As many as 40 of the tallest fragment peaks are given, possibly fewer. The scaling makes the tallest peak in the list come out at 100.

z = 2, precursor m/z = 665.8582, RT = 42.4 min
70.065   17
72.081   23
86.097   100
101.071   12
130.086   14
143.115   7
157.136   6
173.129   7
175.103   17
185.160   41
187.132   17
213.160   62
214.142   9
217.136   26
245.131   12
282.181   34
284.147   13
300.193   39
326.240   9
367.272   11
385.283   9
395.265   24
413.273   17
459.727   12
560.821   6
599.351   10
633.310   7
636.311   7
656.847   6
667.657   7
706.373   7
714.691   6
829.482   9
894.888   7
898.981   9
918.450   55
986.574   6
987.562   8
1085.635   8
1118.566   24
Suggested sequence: LVSIPDTLMWR (90%)
PTMs: none
Molecular formula: C61H99N15O16S
Share of listed intensity explained: 64%
Bond coverage: 4 of 10
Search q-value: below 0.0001
Observed mass: 1329.702 Da
Matched peaks:
70.065 → imm P
72.081 → imm V
86.097 → imm L/I
213.160 → b2
217.136 → int(LM-CO)
245.131 → int(LM)
282.181 → b3-H2O
300.193 → b3
385.283 → a4
395.265 → b4-H2O
413.273 → b4
459.727 → y7²⁺
706.373 → y5
918.450 → y7
1118.566 → y9

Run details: This one is from Pseudomonas putida KT2440. Experimental condition: strain: KT2440; material: cell pellet; time: 10 hours. Digestion protease: trypsin. Which instrument? 6550 iFunnel Q-TOF LC/MS.